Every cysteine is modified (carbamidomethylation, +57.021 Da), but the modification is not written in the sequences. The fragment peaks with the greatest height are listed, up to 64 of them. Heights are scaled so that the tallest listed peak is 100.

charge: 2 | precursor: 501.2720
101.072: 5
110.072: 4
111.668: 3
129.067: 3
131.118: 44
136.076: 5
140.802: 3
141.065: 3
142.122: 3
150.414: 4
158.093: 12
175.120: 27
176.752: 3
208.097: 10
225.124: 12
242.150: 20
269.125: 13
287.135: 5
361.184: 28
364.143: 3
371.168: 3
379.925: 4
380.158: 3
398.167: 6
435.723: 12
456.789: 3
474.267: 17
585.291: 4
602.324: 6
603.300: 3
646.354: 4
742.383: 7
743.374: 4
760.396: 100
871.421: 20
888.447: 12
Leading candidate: LQGTQLGER
Posterior probability: 0.99
Modified residues: none; Formula: C41H72N14O15; Calculated mass: 1000.5302 Da; Mass error: -0.7 ppm; Bonds covered: 6 of 8; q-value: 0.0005; Organism: Neurospora crassa; Precursor neutral mass: 1000.529 Da
Annotation: y_1 at 175.12 | y_3 at 361.18 | y_4 at 474.27 | y_5 at 602.32 | y_7 at 760.40 | y_8 at 888.45 | b_2 at 242.15 | y_1-NH3 at 158.09 | y_2-NH3 at 287.14 | y_5-NH3 at 585.29 | y_7-H2O at 742.38 | y_7-NH3 at 743.37 | y_8-NH3 at 871.42 | y_8-H2O++ at 435.72 | b_2-NH3 at 225.12 | Q immonium at 101.07

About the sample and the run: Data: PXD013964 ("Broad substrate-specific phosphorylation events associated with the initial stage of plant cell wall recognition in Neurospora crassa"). In terms of species, the sample is from Neurospora crassa. Sample conditions: strain: FGSC 2489; genotype: wild type; medium: Vogel's salts, pre-grown on 2% sucrose; treatment: D-xylose; dose: 2 mM; time: 2 minute. The peptides come from proteins digested with trypsin. Note that the instrument was Q Exactive.